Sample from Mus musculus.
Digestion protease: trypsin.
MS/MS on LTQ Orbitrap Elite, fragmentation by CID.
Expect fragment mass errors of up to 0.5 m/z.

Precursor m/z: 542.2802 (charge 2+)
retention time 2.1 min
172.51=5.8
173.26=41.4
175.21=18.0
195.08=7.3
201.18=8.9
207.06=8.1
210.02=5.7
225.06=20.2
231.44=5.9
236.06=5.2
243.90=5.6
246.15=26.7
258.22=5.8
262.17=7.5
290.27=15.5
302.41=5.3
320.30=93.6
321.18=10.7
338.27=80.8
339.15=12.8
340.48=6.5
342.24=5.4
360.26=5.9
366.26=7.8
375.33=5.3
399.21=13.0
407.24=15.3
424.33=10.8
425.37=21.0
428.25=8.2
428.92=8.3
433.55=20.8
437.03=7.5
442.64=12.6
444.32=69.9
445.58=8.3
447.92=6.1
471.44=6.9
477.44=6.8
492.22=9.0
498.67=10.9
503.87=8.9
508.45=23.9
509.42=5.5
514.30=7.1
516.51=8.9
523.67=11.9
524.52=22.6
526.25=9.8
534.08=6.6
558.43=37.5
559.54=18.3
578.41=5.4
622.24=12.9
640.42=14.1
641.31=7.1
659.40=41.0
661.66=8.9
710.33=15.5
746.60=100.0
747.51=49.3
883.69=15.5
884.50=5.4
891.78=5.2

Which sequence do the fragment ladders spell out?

The precursor ion at m/z 542.2802 carries charge 2+, so its neutral mass is 1082.546 Da.

Reading the y ions from the C-terminus, with water plus a proton (19.018) as the start:
y1 175.21: +156.19 = R
y2 246.15: +70.94 = A
y4 444.32: +198.17 = perhaps P + T, or V + V (order unknown)
y5 558.43: +114.11 = N
y6 659.40: +100.97 = T
y7 746.60: +87.20 = S
From the final y ion to the whole peptide (MH+): 336.95 = a gap that this step does not resolve

Start at 1.007 (a proton) and follow the b series from the N-terminus:
b2 201.18: +200.17 = perhaps A + E, or C + P, or L/I + S, or T + V (order unknown)
b3 338.27: +137.09 = H
b4 425.37: +87.10 = S
b5 526.25: +100.88 = T
b6 640.42: +114.17 = N

Putting the steps together: <200.17>HSTN<198.17>AR. This is not a full sequence.

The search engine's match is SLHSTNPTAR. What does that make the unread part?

Gap 200.17 -> SL (200.116)
Gap 198.17 -> PT (198.100)
The peptide's calculated mass is 1082.547 Da.

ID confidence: 99%
Assignments: [(173.26, "a2"), (175.21, "y1"), (201.18, "b2"), (246.15, "y2"), (320.30, "b3-H2O"), (338.27, "b3"), (407.24, "b4-H2O"), (425.37, "b4"), (444.32, "y4"), (526.25, "b5"), (558.43, "y5"), (559.54, "y5 iso1"), (640.42, "b6"), (641.31, "b6 iso1"), (659.40, "y6"), (746.60, "y7"), (747.51, "y7 iso1")]